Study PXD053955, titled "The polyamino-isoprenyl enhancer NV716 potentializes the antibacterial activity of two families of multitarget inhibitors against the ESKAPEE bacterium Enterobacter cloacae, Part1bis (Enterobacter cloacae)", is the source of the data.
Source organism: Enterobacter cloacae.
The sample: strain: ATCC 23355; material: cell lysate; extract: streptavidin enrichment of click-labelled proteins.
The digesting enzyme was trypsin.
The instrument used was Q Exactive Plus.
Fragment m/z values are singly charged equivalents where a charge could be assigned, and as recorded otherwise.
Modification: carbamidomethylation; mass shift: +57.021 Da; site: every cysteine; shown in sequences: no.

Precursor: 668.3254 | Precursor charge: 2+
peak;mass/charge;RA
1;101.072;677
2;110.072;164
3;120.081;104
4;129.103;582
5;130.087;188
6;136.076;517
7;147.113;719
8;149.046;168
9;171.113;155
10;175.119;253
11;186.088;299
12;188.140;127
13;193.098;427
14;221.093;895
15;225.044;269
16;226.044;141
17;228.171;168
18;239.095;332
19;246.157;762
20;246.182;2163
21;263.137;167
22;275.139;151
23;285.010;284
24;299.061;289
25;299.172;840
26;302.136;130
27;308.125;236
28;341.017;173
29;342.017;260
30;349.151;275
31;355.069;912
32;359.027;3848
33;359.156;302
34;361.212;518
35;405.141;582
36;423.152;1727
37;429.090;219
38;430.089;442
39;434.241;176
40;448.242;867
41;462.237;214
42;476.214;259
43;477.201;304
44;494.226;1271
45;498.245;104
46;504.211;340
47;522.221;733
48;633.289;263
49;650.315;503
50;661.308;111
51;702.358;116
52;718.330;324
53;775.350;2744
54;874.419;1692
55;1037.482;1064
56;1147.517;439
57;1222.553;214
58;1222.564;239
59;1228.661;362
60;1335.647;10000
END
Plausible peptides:
- IGQYVGGYHDAR (99%)
Modified residues: none
Elemental formula: C59H86N18O18
Calculated monoisotopic mass: 1334.6367 Da
Explained intensity: 47%
Neutral mass: 1334.636 Da
Stretches of unproven order: H9-D10
Fragment matches: p 1335.647, y7 775.350, y8 874.419, y9 1037.482, b3 299.172, y2 246.157, immonium Q 101.072, immonium Y 136.076, y6 718.330, int GQY 349.151, y1 175.119, y11 1222.564, b4 462.237, a4 434.241, immonium H 110.072, b2 171.113, y5 661.308, y4 498.245